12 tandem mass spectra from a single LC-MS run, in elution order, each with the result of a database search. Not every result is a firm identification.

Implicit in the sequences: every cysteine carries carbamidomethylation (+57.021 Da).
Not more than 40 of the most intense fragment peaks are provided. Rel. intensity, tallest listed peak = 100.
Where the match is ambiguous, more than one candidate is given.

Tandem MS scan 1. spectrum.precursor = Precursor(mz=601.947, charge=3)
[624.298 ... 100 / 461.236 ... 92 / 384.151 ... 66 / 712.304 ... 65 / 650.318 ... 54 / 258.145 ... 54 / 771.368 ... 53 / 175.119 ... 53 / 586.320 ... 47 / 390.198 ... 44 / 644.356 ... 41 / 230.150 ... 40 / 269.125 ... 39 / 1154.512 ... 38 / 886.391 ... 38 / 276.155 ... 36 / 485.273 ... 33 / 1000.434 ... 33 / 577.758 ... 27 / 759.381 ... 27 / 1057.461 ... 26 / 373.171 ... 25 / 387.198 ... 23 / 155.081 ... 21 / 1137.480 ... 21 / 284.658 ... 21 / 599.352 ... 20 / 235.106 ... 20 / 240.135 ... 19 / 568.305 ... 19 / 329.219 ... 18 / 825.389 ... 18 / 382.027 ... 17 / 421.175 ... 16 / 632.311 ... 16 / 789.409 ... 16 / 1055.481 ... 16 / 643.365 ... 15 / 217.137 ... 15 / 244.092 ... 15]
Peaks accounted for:
276.155  y2 +EK
390.198  y3 +N
461.236  y4 +A
624.298  y5 +Y
771.368  y6 +F
886.391  y7 +D
1000.434  y8 +N
1057.461  y9 +G
1154.512  y10 +P
577.758  y10++
230.150  b2 +TK
329.219  b3 +V
650.318  b6 +SSM(ox)
258.145  y2-H2O
373.171  y3-NH3
1137.480  y10-NH3
485.273  b5-H2O
586.320  b6-CH4SO
632.311  b6-H2O
155.081  PG internal
235.106  YA internal
244.092  NE internal
269.125  PGN internal
384.151  PGND internal
421.175  VSSM(ox) internal
Top candidate: TKVSSM(ox)PGNDFYANEK
Chance of being right: 0.99

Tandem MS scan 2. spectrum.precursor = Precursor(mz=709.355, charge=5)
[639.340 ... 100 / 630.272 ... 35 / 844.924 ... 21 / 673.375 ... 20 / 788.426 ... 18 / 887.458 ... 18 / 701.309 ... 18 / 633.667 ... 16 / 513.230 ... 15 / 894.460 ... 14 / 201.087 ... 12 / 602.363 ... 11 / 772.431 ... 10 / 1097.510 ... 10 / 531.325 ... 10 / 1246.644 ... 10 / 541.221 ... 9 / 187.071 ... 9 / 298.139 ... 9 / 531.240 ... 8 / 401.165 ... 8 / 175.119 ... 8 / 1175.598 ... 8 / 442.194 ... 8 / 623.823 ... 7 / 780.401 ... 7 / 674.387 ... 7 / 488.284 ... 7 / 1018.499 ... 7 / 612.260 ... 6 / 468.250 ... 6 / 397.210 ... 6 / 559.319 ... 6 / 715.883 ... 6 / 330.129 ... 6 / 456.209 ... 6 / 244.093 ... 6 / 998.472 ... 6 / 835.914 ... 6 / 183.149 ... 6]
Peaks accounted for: -
Top candidate: unassigned
Seems to contain ions of: LGDDMDVNAGAAAAK [z=2] - b4 401.165, y6 488.284, y7 559.319, y9 772.431, y10 887.458, y11 1018.499

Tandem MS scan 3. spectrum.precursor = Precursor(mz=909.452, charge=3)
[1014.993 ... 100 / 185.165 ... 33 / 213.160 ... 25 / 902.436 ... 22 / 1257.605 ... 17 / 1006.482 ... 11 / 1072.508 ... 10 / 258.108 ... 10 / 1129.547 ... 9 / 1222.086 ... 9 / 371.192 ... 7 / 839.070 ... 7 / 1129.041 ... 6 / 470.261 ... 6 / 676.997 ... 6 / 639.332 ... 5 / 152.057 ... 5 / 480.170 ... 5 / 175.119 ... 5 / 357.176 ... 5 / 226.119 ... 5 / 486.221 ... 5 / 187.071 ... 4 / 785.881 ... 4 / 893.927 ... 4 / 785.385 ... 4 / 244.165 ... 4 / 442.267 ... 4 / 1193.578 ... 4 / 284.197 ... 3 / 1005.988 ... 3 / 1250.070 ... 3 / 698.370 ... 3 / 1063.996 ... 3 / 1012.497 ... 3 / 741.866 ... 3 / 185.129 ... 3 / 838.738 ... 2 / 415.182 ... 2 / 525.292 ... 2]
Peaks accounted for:
175.119  y1 +R
525.292  y4 +HVN
639.332  y5 +N
1012.497  y8 +MLE
741.866  y12++
785.385  y13++ +S
902.436  y15++ +PH
1014.993  y17++ +PQ
1072.508  y18++ +D
1129.041  y19++ +I
1193.578  y20++ +E
1222.086  y21++ +G
1257.605  y22++ +A
838.738  y22+++
213.160  b2 +VL
284.197  b3 +A
470.261  b5 +GE
698.370  b7 +ID
893.927  y15-NH3++
1005.988  y17-H2O++
1006.482  y17-NH3++
1063.996  y18-NH3++
185.165  a2
442.267  a5
185.129  LA internal
187.071  GE internal
226.119  PQ internal
258.108  QE internal
357.176  LEN internal
371.192  LAGE internal
415.182  GEID internal
785.881  y13++ M+1
839.070  y22+++ M+1
1129.547  y19++ M+1
Top candidate: VLAGEIDPQPHSGRQEMLENHVNR
Chance of being right: 0.99

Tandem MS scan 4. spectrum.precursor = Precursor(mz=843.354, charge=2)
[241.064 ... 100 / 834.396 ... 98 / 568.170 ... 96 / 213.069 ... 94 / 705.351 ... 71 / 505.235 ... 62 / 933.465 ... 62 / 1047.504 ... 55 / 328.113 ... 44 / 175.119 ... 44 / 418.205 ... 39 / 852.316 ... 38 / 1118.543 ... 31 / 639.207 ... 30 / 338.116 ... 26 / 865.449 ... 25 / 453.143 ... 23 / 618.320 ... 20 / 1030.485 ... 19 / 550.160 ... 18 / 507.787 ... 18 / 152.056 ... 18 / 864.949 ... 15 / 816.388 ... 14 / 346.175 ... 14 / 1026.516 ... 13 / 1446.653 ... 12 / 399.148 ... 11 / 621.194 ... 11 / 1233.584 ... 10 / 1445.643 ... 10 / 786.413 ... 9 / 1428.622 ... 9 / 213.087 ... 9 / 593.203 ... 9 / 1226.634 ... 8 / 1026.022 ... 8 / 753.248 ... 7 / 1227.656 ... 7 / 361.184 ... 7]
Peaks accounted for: -
Top candidate: no peptide assigned

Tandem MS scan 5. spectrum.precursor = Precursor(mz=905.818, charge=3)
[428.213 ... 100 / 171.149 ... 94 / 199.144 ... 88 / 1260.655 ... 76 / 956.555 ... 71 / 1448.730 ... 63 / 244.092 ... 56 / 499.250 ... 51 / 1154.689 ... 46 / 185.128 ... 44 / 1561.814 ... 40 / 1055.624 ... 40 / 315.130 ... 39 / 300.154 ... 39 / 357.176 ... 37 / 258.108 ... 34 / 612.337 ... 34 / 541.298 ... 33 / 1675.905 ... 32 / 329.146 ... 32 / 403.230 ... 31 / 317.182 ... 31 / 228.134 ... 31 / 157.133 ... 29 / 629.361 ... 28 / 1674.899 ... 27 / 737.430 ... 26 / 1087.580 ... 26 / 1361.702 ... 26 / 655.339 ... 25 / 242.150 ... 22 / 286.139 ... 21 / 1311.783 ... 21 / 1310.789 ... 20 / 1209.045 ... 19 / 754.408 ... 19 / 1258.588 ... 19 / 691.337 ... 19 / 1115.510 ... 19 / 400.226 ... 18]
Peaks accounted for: -
Top candidate: unassigned

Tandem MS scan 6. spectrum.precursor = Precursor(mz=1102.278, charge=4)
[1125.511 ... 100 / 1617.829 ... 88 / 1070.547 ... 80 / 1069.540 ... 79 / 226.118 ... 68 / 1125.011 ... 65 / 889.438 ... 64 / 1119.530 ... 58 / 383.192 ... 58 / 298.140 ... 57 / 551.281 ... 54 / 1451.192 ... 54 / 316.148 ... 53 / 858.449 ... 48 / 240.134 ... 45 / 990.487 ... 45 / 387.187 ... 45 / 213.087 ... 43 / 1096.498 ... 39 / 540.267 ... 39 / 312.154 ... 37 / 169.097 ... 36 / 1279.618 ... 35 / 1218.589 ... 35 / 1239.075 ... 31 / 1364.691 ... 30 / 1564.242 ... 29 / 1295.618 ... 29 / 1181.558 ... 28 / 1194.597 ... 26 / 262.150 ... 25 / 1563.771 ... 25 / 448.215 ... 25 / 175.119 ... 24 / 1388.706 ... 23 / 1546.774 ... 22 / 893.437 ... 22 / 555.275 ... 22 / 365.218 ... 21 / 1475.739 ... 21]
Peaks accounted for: -
Top candidate: unknown

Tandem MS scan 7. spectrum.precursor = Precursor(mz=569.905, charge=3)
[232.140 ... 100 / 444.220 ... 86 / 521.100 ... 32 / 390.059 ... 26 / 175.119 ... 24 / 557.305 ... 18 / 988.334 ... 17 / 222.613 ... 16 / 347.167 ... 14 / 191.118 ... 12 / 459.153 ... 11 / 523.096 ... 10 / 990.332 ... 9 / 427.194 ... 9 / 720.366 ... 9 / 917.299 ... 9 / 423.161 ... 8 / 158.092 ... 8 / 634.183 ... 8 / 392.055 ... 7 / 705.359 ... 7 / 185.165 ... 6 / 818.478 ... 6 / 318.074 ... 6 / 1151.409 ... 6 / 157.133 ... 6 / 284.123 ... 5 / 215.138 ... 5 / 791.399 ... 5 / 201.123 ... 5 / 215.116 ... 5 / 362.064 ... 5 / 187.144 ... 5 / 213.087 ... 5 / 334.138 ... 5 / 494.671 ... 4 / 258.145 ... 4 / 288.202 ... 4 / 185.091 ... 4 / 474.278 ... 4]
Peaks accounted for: -
Top candidate: unassigned

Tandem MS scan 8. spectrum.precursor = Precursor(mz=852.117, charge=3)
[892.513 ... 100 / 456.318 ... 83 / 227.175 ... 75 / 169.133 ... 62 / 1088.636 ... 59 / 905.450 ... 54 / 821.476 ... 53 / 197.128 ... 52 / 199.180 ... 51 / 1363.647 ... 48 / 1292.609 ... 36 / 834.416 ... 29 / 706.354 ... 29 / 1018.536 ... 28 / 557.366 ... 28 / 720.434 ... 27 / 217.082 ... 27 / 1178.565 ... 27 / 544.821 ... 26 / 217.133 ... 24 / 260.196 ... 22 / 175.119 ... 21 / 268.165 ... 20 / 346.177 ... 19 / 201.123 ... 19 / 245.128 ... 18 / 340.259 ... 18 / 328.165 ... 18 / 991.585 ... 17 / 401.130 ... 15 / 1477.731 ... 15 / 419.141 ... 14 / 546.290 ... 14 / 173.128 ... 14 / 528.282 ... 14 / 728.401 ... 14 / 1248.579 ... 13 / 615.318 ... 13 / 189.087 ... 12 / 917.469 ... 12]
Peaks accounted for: -
Top candidate: none found

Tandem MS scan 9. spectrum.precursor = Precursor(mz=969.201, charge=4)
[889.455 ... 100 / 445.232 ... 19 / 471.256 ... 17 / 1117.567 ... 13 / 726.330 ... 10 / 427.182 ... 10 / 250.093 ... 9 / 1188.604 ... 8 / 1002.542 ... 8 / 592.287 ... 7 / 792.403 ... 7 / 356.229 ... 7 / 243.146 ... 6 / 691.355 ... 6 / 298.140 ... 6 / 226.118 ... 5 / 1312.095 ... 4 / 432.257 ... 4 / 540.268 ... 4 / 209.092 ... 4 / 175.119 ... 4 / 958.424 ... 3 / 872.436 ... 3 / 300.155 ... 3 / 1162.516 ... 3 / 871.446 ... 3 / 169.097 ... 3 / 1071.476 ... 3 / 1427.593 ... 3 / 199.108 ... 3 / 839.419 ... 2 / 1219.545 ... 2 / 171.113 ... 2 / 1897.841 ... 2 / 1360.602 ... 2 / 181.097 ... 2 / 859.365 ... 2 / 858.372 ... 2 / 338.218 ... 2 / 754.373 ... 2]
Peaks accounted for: -
Top candidate: no reliable match

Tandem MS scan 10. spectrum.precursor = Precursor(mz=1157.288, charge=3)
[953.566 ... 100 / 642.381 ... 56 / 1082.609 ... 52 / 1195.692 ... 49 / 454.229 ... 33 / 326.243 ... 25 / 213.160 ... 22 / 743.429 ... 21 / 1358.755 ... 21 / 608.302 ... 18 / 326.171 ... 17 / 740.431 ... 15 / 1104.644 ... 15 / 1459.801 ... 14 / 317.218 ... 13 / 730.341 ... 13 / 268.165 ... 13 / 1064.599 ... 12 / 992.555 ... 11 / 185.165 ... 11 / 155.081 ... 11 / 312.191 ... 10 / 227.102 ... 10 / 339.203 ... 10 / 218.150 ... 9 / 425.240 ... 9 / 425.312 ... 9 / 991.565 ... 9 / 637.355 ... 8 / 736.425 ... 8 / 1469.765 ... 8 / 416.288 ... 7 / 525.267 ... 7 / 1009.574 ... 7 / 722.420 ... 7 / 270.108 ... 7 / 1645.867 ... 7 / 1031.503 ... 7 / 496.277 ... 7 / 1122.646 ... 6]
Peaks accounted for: -
Top candidate: unknown

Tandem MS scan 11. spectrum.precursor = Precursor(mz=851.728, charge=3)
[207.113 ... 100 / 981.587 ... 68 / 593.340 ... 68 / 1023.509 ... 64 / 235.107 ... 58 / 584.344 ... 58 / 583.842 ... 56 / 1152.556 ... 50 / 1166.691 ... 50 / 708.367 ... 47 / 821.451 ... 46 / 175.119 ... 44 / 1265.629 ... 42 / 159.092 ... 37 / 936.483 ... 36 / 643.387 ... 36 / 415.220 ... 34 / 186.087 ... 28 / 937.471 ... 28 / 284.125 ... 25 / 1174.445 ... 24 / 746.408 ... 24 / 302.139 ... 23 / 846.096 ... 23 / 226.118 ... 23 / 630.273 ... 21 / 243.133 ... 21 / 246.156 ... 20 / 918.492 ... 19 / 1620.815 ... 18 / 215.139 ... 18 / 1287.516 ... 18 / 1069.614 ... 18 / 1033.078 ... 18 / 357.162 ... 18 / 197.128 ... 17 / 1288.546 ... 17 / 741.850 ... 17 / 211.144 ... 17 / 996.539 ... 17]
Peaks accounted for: -
Top candidate: unassigned
Seems to contain ions of: YAGWDSDHGQGILESDLDSLFAR [z=3] - y1 175.119, b2 235.107, y2 246.156, y5 593.340, y6 708.367, y7 821.451, y8 936.483, y9 1023.509, y10 1152.556, y11 1265.629, y15 1620.815

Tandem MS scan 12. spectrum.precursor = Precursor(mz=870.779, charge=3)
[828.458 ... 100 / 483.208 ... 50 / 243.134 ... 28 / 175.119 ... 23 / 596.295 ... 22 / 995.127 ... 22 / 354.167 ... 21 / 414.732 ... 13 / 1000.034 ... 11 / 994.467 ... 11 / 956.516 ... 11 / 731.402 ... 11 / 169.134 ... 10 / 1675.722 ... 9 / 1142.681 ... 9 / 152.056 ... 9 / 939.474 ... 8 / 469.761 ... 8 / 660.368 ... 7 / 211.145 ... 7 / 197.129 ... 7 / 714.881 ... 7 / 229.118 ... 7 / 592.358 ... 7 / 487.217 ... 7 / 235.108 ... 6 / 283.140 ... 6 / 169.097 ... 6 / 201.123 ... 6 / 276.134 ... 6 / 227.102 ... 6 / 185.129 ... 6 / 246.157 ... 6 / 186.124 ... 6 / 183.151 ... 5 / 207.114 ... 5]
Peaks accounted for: -
Top candidate: no confident match

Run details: The study covers Alteromonas macleodii and Ruegeria pomeroyi DSS-3. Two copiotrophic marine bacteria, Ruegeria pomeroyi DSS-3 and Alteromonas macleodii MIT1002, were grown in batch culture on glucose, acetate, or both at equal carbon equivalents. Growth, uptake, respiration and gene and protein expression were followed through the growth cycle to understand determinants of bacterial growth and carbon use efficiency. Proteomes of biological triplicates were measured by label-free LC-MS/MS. Digest: trypsin. The instrument used was Orbitrap Fusion.